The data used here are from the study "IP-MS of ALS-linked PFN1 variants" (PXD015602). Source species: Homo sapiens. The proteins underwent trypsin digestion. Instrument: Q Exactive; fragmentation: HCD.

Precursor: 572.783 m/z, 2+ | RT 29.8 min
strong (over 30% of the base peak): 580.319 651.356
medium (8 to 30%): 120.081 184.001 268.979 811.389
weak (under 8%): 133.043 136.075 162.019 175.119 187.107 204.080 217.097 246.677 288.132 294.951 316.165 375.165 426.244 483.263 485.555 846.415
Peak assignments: 580.319 y6; 651.356 y7; 120.081 immonium F; 811.389 y8; 483.263 y5; 426.244 y4; 316.165 b3-H2O; 175.119 y1; 187.107 b2; 133.043 immonium C(cam)
Candidate: VSFC(cam)APGPPGR (99%)
Calculated mass: 1143.5495 Da; Explained intensity: 76%; Bond coverage: 7 of 10; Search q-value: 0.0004; Source protein: Ribonucleoprotein PTB-binding 1 (RAVER1, Q8IY67); Protein positions: 294-304; Stretches of unproven order: V1-S2, P8-G10